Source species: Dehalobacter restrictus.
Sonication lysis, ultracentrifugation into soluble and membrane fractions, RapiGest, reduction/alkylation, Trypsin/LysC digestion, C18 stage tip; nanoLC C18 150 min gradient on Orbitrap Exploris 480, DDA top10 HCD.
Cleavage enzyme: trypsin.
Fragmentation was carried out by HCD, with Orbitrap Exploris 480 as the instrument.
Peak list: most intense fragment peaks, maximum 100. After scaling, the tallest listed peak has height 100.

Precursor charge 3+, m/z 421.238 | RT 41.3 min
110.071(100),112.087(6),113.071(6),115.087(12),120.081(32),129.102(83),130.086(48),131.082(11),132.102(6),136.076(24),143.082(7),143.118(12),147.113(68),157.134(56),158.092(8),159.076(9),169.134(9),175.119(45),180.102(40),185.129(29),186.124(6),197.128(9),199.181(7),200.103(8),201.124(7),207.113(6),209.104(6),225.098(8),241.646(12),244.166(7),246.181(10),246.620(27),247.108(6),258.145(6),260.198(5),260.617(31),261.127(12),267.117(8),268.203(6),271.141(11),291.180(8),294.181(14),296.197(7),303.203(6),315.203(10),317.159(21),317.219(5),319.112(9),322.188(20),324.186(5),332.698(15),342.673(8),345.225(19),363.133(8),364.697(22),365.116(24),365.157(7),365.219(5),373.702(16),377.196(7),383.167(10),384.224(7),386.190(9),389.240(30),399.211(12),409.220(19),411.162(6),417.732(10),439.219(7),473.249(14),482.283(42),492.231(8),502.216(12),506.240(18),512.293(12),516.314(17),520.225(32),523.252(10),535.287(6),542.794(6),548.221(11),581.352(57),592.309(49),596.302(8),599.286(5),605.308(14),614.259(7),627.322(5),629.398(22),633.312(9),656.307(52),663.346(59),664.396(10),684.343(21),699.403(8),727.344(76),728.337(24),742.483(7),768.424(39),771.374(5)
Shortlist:
#1 HSASHLLAQAVK (confidence 0.99)
Mods: none
Elemental formula: C55H92N18O16
Organism: Dehalobacter restrictus
Precursor neutral mass: 1260.692 Da
Order taken from the database: H1-S2, A3-S4
Labelled peaks:
110.071,imm. H
129.102,y1-H2O
130.086,y1-NH3
147.113,y1
225.098,b2
246.181,y2
260.617,b5^2+
271.141,internal AQA
315.203,y6^2+
317.159,b6^2+
317.219,y3
364.697,b7-H2O^2+
365.157,b4-H2O
373.702,b7^2+
383.167,b4
384.224,internal LAQA
409.220,b8^2+
473.249,b9^2+
492.231,a5
502.216,b5-H2O
516.314,y5
520.225,b5
629.398,y6
633.312,b6
742.483,y7